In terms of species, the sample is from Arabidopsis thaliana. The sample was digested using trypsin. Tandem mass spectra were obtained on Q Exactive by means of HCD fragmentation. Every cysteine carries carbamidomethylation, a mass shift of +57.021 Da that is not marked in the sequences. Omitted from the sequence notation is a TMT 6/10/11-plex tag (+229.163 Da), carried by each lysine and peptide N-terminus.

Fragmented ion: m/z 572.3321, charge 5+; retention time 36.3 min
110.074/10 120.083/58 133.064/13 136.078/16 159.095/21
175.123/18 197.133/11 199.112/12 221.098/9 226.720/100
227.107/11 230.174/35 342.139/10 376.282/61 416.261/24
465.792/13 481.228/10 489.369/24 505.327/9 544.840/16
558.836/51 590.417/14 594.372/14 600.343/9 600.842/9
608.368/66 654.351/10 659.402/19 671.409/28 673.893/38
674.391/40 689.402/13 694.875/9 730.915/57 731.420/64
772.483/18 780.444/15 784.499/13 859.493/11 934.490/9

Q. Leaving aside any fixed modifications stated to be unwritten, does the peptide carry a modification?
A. Nope.

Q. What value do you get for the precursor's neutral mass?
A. It comes to 2856.624 Da, via (m/z − 1.00728) × 5.

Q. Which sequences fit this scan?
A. EKDVWVMNVVPEDGPNTLK
Est. probability: 99%

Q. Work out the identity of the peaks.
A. 159.095 -> W immonium, 230.174 -> cleaved tag, 342.139 -> internal-PED, 376.282 -> y1+, 416.261 -> b3++, 465.792 -> b4++, 489.369 -> y2+, 558.836 -> b5++, 590.417 -> y3+, 600.343 -> y9++, 600.842 -> y9++ M+1, 608.368 -> b6++, 673.893 -> b7++, 674.391 -> b7++ M+1, 730.915 -> b8++, 731.420 -> b8++ M+1, 780.444 -> b9++, 784.499 -> y5-NH3+